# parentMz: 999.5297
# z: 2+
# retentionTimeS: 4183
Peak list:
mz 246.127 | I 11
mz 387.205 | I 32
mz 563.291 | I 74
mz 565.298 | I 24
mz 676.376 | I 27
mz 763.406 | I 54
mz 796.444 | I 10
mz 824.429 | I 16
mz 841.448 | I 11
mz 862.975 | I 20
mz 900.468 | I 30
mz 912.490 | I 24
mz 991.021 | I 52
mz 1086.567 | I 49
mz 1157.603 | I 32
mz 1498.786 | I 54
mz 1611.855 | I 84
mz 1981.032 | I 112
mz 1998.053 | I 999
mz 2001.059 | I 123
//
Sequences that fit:
#1 C[+57.0215]LLLGGNLASVHSLPQYR [0.99]
Modified residues: carbamidomethylation on C1 | Chemical formula: C88H144N26O25S | Monoisotopic mass: 1997.0517 Da | Error: -3.4 ppm | Backbone bonds with an ion: 8 of 17 | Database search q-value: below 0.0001 | Precursor neutral mass: 1997.045 Da | Order not shown by the fragments: C1-L2, L4-L8, S10-V11, P15-R18
Fragment assignments: 563.29 -> y4; 676.38 -> y5; 763.41 -> y6; 900.47 -> y7; 1086.57 -> y9; 1157.60 -> y10; 1611.86 -> y15; 862.98 -> y16 2+; 387.21 -> b3; 912.49 -> b9; 824.43 -> b8-NH3; 246.13 -> a2; 991.02 -> p-NH3 2+; 1998.05 -> p

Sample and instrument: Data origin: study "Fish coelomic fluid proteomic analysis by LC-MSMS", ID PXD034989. Protease for the digest: trypsin. Note that the instrument was timsTOF Pro.